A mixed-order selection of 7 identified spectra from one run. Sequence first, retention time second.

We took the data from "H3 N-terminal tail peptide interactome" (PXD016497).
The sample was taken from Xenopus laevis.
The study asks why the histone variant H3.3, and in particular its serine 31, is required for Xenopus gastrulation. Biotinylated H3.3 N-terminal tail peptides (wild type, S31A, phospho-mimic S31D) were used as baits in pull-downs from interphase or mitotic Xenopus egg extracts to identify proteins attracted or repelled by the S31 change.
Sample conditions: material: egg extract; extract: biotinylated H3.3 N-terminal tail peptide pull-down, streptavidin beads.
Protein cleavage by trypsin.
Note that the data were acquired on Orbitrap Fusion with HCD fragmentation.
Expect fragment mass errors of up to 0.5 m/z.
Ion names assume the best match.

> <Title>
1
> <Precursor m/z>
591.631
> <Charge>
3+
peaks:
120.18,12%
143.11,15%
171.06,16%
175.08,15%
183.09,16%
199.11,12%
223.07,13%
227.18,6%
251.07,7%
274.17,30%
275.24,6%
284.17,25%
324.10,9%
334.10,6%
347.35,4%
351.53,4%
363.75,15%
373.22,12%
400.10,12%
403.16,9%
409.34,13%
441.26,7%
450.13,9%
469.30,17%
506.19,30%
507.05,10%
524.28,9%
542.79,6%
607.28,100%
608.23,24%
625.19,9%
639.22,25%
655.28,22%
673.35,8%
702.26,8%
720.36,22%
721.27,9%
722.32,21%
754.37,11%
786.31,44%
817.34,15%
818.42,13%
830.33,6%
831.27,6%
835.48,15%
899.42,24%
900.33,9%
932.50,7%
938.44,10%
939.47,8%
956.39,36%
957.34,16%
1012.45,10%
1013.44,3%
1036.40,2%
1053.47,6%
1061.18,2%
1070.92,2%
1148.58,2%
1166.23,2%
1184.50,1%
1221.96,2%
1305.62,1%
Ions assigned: y5+ at 607.28; b8+ at 956.39; y2+ at 274.17; y4+ at 506.19; y5+ iso1 at 608.23; b5+ at 655.28; y6+ at 720.36; b4+ at 469.30; b8+ iso1 at 957.34; y7+ at 817.34; y1+ at 175.08; y7++ at 409.34; immonium F at 120.18; b6+ at 754.37; y4+ iso1 at 507.05; b8-H2O+ at 938.44; b11-H2O++ at 625.19; y3+ at 403.16; y6-H2O+ at 702.26; a4+ at 441.26; y8+ at 932.50; b9+ at 1053.47; b10-H2O+ at 1148.58
ID: AFIHWVSDPLTCEVR
Assignment confidence: 0.99
RT (min): 71.8

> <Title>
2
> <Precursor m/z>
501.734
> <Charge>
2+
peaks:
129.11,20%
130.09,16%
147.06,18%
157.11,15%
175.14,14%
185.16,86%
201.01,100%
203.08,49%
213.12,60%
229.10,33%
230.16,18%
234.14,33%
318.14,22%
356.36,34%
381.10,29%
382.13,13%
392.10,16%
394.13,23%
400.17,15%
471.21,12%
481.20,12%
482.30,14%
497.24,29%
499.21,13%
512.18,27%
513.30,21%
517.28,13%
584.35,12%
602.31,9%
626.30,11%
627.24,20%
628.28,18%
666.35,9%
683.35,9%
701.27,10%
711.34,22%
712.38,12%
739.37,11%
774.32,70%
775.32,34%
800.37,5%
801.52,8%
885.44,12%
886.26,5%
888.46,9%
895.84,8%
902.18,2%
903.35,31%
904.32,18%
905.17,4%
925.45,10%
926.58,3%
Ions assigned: a2+ at 201.01; y6+ at 774.32; y6+ iso1 at 775.32; b2+ at 229.10; y2+ at 234.14; y7+ at 903.35; y3+ at 381.10; y4+ at 512.18; y1-H2O+ at 129.11; y5+ at 627.24; y1+ at 147.06; y7+ iso1 at 904.32
ID: VEFDMFSK
Assignment confidence: 0.99
RT (min): 55.9

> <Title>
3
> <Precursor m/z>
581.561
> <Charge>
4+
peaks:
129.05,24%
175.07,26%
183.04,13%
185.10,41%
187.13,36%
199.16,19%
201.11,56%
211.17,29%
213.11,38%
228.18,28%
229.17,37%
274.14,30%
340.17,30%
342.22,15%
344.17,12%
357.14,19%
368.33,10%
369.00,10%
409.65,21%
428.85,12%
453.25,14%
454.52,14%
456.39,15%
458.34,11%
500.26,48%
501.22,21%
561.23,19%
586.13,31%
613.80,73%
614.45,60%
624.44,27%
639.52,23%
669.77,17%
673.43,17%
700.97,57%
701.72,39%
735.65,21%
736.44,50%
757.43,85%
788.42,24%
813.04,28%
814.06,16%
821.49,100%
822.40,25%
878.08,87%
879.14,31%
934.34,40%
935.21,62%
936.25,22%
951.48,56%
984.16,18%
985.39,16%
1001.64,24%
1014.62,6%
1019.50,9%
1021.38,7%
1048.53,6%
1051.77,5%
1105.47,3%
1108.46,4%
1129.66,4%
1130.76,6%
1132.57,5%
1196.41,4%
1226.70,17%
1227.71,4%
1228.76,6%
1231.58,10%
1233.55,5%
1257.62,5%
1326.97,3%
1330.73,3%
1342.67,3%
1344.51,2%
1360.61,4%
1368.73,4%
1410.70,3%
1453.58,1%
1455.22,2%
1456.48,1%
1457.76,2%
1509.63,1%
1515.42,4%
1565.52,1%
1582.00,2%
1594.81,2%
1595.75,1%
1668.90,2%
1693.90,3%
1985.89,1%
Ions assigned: y13++ at 821.49; y14++ at 878.08; y12++ at 757.43; y11++ at 700.97; y6+ at 736.44; y4+ at 500.26; y15++ at 934.34; y14+++ at 586.13; y2+ at 274.14; b3-NH3+ at 340.17; b2-NH3+ at 211.17; b2+ at 228.18; y1+ at 175.07; y4+ iso1 at 501.22; b3+ at 357.14; y16++ at 984.16; b4+ at 456.39; y6++ or y9-H2O+++ at 369.00; y17++ at 1048.53; y9-NH3+ at 1105.47
ID: VQEVLLQLFMDRDVHPEVR
Assignment confidence: 0.99
RT (min): 77.7

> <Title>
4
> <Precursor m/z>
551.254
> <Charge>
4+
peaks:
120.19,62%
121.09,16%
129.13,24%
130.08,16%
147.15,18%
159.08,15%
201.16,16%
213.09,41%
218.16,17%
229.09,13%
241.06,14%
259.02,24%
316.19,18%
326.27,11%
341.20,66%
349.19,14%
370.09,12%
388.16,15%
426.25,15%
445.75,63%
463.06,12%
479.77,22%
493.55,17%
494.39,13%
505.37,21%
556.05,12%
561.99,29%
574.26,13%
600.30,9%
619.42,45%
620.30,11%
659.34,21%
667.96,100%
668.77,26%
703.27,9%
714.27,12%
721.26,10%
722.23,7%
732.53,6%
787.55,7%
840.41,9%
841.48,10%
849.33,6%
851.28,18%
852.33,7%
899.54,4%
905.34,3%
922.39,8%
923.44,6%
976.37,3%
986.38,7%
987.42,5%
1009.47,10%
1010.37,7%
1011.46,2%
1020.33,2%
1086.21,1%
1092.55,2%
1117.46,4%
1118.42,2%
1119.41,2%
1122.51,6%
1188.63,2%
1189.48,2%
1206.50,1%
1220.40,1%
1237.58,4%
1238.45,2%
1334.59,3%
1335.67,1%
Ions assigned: y12++ at 667.96; y12+++ at 445.75; immonium F at 120.19; y11++ at 619.42; y10++ at 561.99; y1-H2O+ at 129.13; y9++ at 505.37; b3-H2O+ at 316.19; y1+ at 147.15; y7+ at 851.28; y2+ at 218.16; y2-NH3+ at 201.16; y7++ at 426.25; y3+ at 349.19; b5-H2O+ at 574.26; b4+ at 463.06; y6+ at 714.27; b6+ at 721.26; y9+ at 1009.47; a7+ at 840.41; b6-H2O+ at 703.27; y5+ at 600.30; y8+ at 922.39; y7+ iso1 at 852.33; y9+ iso1 at 1010.37; y13-H2O++ at 732.53; y10+ at 1122.51; y8+ iso1 at 923.44; y11+ at 1237.58; y8-NH3+ at 905.34; y12+ at 1334.59; y11+ iso1 at 1238.45; y12+ iso1 at 1335.67
ID: FSVEEEFPDLSAHNNHMAK
Assignment confidence: 0.99
RT (min): 46.8

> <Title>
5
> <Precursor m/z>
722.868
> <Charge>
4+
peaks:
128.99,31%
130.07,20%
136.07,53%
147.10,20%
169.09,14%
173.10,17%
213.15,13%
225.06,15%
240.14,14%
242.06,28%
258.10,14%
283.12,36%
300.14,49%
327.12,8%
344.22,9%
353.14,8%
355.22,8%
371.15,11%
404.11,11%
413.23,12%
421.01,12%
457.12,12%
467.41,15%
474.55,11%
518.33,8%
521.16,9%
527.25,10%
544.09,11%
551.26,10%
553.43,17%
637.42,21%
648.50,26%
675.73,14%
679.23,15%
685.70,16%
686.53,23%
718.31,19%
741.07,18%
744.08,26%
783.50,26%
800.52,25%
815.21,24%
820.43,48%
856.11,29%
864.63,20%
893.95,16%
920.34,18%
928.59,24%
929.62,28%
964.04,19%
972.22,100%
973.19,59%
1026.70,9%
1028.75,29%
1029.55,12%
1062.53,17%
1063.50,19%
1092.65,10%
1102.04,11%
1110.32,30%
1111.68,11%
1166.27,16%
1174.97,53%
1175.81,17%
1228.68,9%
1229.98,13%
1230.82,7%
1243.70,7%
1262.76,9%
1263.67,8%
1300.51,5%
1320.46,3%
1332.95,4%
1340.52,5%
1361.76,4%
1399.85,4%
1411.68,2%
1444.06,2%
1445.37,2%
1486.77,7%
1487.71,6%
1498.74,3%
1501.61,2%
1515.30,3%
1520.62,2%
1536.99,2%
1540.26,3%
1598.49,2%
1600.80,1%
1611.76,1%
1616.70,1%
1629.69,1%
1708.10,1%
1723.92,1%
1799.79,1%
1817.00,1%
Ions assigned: y18++ at 972.22; y21++ at 1174.97; immonium Y at 136.07; b3+ at 300.14; b3-NH3+ at 283.12; y1-H2O+ at 128.99; y20++ at 1110.32; y19++ at 1028.75; y21+++ at 783.50; y14++ at 744.08; y18+++ at 648.50; y15++ at 800.52; y17++ or b8-H2O+ at 928.59; y16++ at 864.63; y1+ at 147.10; y6+ at 718.31; y10+ at 1062.53; y13+++ at 467.41; b4+ at 413.23; y3-NH3+ at 344.22; y12+ at 1262.76; y12+ iso1 at 1263.67; y14+ at 1486.77; y14+ iso1 at 1487.71; y13+ at 1399.85
ID: NGQLQEYLSQQLSHSLSGSLSNRVDK
Assignment confidence: 0.99
RT (min): 67.0

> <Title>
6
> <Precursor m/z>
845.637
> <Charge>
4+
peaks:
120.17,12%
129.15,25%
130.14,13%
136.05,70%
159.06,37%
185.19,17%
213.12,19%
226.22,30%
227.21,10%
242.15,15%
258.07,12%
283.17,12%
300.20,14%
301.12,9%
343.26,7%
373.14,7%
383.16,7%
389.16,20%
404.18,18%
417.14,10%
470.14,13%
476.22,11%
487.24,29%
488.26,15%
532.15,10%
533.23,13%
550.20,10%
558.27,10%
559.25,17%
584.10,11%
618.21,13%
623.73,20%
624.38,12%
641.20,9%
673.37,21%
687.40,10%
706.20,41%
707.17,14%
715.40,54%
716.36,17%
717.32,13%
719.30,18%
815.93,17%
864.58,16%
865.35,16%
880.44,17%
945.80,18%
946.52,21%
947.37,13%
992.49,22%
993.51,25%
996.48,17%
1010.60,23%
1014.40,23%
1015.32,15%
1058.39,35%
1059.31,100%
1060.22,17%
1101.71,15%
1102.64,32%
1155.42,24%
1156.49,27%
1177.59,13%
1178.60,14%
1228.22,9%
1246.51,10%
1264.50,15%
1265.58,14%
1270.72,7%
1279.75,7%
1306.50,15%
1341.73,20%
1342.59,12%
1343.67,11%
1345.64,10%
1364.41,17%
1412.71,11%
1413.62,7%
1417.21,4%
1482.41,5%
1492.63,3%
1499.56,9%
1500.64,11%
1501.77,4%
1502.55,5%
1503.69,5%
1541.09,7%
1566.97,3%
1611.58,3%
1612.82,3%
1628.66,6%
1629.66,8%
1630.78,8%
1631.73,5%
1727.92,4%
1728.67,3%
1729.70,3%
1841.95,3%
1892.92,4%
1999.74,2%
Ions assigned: immonium Y at 136.05; b7+ at 715.40; y16+++ at 706.20; immonium W at 159.06; y16++ at 1058.39; b5+ at 487.24; y1-H2O+ at 129.15; y8+ at 1155.42; b10+ at 1014.40; y7+ at 992.49; y9+ at 1341.73; y5+ at 719.30; y3+ at 404.18; y14++ at 945.80; b10-H2O+ at 996.48; b7+ iso1 at 716.36; y13++ at 864.58; b12+ at 1264.50; b10+ iso1 at 1015.32; b12+ iso1 at 1265.58; y4+ at 533.23; b5-NH3+ at 470.14; b11+ at 1177.59; y9+ iso1 at 1342.59; y2-H2O+ at 258.07; y10+ at 1412.71; b12-H2O+ at 1246.51; y11+ at 1499.56; y12+ iso1 at 1629.66; y10+ iso1 at 1413.62; b3+ at 343.26; y12+ at 1628.66; y13+ at 1727.92
ID: KDVSGPMPDSYSPQYVESAWYSWWEKEK
Assignment confidence: 0.99
RT (min): 90.2

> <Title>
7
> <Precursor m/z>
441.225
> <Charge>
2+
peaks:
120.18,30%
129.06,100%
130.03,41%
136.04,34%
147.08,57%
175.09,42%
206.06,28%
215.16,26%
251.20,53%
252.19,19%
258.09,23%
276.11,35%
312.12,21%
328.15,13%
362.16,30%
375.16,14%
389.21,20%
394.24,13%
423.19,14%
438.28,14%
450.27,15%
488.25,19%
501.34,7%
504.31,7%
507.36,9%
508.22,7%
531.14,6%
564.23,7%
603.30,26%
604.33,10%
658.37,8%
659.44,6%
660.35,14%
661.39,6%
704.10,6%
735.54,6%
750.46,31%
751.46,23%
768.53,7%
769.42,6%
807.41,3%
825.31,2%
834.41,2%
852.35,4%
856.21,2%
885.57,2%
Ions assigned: y1-H2O+ at 129.06; y1+ at 147.08; a2+ at 251.20; y2+ at 276.11; y6+ at 750.46; immonium F at 120.18; y5+ at 603.30; y2-H2O+ at 258.09; y3+ at 389.21; y4+ at 488.25; b3+ at 394.24; y5+ iso1 at 604.33
ID: MFDVLEK
Assignment confidence: 0.99
RT (min): 46.5